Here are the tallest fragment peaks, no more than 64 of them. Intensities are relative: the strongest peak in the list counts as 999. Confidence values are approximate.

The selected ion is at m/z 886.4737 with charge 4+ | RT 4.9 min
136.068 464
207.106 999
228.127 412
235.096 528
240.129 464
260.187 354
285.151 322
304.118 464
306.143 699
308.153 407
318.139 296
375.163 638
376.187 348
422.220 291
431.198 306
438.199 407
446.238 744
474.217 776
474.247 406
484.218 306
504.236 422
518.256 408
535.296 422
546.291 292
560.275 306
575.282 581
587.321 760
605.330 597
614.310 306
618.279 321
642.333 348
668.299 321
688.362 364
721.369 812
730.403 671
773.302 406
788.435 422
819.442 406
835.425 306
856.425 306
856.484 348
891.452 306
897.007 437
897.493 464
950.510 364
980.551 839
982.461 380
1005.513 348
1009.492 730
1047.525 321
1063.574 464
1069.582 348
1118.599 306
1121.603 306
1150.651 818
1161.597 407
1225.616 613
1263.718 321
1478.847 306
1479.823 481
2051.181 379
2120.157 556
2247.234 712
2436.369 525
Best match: AYASVITTSDVAVQSGSLSNLTLNGIHLGNIADIK 0.90
Monoisotopic mass: 3541.8628 Da
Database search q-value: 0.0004
Source protein: Flagellin A (flaA, P0A0S1)
Position in protein: 232-266
Observed mass: 3541.866 Da
Residues whose order the peaks leave open: A1-A3, S4-I6, T7-D10, V11-L18, S19-L21, T22-N24, G25-I26, H27-L28, G29-D33, I34-K35
Annotation: 260.187 is y2 +IK | 730.403 is y7 | 980.551 is y9 +HL | 1150.651 is y11 +GI | 1478.847 is y14 +TLN | 897.007 is y17^2 +SNL | 306.143 is b3 +AYA | 605.330 is b6 +SVI | 1009.492 is b10 | 2120.157 is y21-NH3 | 2247.234 is y22-H2O | 375.163 is b4-H2O | 474.247 is b5-H2O | 587.321 is b6-H2O | 688.362 is b7-H2O | 1161.597 is b12-H2O | 207.106 is a2 | 285.151 is int(LNG) | 304.118 is int(TSD) | 422.220 is int(NGIH)

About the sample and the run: The protease here was trypsin.